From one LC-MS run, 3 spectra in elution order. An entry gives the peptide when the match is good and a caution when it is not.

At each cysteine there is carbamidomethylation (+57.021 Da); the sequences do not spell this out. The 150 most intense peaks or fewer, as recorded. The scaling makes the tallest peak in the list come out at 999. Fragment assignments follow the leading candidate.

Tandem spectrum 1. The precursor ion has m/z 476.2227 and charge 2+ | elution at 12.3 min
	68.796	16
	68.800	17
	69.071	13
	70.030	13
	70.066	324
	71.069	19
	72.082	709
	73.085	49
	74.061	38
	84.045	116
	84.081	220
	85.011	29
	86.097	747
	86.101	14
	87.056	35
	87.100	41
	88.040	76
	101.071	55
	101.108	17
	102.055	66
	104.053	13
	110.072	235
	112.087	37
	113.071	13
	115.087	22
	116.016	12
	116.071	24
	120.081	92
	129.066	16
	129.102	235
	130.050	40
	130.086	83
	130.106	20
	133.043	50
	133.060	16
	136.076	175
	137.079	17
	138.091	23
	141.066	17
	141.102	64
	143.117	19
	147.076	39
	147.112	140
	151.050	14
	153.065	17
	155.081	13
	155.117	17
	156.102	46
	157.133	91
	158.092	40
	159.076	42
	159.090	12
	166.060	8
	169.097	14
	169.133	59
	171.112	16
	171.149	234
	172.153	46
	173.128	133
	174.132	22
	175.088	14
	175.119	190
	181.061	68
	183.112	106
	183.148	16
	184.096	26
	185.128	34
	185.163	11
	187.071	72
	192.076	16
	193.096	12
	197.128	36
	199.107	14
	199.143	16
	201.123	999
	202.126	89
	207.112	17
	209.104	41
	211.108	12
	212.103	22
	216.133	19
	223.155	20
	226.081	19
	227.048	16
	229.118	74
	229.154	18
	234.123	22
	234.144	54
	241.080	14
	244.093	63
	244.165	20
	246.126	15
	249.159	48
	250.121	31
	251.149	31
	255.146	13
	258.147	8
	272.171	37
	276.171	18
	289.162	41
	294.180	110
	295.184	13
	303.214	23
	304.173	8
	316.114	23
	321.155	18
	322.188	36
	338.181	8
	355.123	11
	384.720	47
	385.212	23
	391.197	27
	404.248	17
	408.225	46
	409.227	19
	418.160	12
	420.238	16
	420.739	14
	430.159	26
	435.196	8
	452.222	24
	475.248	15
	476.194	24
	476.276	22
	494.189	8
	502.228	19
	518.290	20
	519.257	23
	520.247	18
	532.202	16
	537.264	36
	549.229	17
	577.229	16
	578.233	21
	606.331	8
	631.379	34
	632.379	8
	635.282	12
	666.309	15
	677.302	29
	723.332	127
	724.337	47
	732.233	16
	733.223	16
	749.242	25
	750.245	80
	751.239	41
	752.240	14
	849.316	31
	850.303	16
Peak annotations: y1 at 147.11, y2 at 294.18, y3 at 408.23, y4 at 537.26, y5 at 666.31, y6 at 723.33, b2 at 229.12, y1-H2O at 129.10, y1-NH3 at 130.09, y2-H2O at 276.17, y3-NH3 at 391.20, y4-H2O at 519.26, b2-H2O at 211.11, a1 at 88.04, a2 at 201.12, a3 at 258.15, internal GEE at 316.11, internal GEEN at 430.16, imm E-H2O at 84.05, imm K-NH3 at 84.08, imm L/I at 86.10, imm N at 87.06, imm K at 101.11, imm E at 102.06, imm F at 120.08, imm L/I iso1 at 87.10, y1-H2O iso1 at 130.11, a2 iso1 at 202.13, y2 iso1 at 295.18, y3 iso1 at 409.23, y6 iso1 at 724.34
Best match: DLGEENFK, probability 80%

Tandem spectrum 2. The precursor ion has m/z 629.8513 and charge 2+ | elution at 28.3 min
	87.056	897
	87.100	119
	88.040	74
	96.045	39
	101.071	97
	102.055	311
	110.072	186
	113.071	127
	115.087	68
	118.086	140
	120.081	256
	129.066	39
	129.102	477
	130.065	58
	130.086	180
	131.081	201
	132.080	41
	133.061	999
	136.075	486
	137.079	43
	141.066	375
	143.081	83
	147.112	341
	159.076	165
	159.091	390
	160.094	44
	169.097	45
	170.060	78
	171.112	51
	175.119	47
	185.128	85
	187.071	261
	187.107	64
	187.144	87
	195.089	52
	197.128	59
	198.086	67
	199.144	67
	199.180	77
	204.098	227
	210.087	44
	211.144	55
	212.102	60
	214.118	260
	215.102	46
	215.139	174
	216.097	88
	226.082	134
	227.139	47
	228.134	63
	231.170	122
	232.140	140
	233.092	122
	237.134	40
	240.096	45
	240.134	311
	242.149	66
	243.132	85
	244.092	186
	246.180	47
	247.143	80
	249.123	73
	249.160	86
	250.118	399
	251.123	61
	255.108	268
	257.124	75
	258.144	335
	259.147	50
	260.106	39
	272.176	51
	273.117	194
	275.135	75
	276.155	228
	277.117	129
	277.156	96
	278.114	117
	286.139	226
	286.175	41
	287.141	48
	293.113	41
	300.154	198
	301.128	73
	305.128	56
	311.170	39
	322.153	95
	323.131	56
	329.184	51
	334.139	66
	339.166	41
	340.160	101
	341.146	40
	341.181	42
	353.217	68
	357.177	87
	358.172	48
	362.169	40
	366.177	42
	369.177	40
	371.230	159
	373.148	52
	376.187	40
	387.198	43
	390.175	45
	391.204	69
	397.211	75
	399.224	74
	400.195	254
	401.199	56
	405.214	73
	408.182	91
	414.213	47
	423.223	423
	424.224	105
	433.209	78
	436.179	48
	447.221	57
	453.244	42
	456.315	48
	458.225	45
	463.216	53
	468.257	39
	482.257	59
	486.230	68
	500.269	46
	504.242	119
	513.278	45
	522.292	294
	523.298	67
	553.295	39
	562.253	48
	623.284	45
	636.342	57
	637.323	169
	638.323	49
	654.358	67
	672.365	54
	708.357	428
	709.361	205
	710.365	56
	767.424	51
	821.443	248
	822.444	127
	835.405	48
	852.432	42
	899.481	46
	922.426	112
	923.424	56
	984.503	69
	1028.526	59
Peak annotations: y1 at 118.09, y2 at 231.17, b2 at 258.14, b3 at 371.23, b4 at 500.27, b6 at 672.37, b8 at 899.48, b9 at 1028.53, b2-H2O at 240.13, b3-H2O at 353.22, b4-H2O at 482.26, b5-H2O at 553.30, b7-H2O at 767.42, a1 at 102.06, imm N at 87.06, b2 iso1 at 259.15
Best match: EKLEATINELV, probability 60%
Likely also present: GTNYLADVFEK/2 at m/z 628.81, with y1 at 147.11, b2 at 159.08, b3 at 273.12, y2 at 276.16, y3 at 423.22, b4 at 436.18, y4 at 522.29, y5 at 637.32, y6 at 708.36, y7 at 821.44, y8 at 984.50

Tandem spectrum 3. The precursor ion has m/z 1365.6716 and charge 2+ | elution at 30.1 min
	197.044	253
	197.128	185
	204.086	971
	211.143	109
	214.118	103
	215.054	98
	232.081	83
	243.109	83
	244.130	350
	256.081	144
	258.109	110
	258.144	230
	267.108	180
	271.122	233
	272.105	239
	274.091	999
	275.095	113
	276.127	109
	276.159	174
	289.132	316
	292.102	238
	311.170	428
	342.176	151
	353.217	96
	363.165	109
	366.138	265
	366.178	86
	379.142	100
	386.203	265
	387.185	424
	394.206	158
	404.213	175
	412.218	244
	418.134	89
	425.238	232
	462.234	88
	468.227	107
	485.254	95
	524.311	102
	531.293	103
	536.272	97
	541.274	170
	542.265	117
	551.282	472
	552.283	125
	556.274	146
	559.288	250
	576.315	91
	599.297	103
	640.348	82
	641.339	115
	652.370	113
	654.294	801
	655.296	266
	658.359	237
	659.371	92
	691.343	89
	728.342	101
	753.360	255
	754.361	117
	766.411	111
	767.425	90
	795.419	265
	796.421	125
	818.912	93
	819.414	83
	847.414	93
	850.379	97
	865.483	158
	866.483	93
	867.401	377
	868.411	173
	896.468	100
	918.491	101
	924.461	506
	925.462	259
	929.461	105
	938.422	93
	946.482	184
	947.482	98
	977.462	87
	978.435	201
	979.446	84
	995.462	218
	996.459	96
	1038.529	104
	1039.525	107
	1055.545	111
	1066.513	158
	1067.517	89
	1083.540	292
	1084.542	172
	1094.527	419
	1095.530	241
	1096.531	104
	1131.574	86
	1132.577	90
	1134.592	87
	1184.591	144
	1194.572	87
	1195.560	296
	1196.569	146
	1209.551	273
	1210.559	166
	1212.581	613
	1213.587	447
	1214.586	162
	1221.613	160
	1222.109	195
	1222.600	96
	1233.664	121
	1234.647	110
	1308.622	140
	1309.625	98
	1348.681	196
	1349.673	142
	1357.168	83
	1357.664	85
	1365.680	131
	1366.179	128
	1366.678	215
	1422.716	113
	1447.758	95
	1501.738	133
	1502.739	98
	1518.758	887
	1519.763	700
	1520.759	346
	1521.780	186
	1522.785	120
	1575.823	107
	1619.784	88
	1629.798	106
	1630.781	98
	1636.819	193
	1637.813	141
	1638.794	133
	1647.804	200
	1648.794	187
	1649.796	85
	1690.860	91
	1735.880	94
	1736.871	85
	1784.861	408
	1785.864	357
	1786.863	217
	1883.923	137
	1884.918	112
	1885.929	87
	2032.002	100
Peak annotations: no assignments
Best match: unknown

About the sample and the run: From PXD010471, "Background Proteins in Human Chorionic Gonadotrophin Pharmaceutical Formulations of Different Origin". The sample derives from Homo sapiens. The study surveys proteins other than human chorionic gonadotrophin in commercial hCG pharmaceutical formulations. Several batches of urine-derived products and one recombinant product were digested and analysed by shotgun proteomics to identify contaminating urinary proteins. The peptides come from proteins digested with trypsin. MS2 spectra: HCD, acquired on Q Exactive.